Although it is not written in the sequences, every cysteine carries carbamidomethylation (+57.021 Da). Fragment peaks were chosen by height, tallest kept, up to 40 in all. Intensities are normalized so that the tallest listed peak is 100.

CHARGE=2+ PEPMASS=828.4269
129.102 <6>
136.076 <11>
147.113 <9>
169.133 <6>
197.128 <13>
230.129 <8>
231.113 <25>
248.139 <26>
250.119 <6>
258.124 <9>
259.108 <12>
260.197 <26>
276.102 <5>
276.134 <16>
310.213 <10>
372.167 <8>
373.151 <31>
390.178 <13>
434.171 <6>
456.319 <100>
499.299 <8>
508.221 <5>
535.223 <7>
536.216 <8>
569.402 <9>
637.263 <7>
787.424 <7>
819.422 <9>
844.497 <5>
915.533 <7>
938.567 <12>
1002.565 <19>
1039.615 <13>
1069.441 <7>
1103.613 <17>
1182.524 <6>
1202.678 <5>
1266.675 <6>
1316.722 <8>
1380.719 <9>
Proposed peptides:
- QFNYTSAM(ox)QIPVLK	0.99
Mods: oxidation on M8 | Theoretical neutral mass: 1654.8389 Da | Cleavages seen: 10 of 13 | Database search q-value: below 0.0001 | Protein: Large ribosomal subunit protein uL5 (rplE, A0A0H5B2S4) | Position in protein: 21-34 | Species: Prevotella intermedia | Measured neutral mass: 1654.839 Da
Fragment ions:
y1-H2O: 129.102
imm(Y): 136.076
y1: 147.113
int PV-CO: 169.133
int PV: 197.128
a2: 248.139
b2-H2O: 258.124
b2-NH3: 259.108
y2: 260.197
int M(ox)Q: 276.102
b2: 276.134
int IPV: 310.213
b3-H2O: 372.167
b3-NH3: 373.151
b3: 390.178
int SAM(ox)Q: 434.171
y4: 456.319
b4-NH3: 536.216
y5: 569.402
b5-NH3: 637.263
p-H2O(2+): 819.422
y7: 844.497
y8: 915.533
y9-CH4SO: 938.567
y9: 1002.565
y10-CH4SO: 1039.615
b9-H2O: 1069.441
y10: 1103.613
b10-H2O: 1182.524
y11-CH4SO: 1202.678
y11: 1266.675
y12-CH4SO: 1316.722
y12: 1380.719

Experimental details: Species of origin: Prevotella intermedia ATCC 25611 = DSM 20706. Digested with trypsin. Instrument: Orbitrap Fusion Lumos.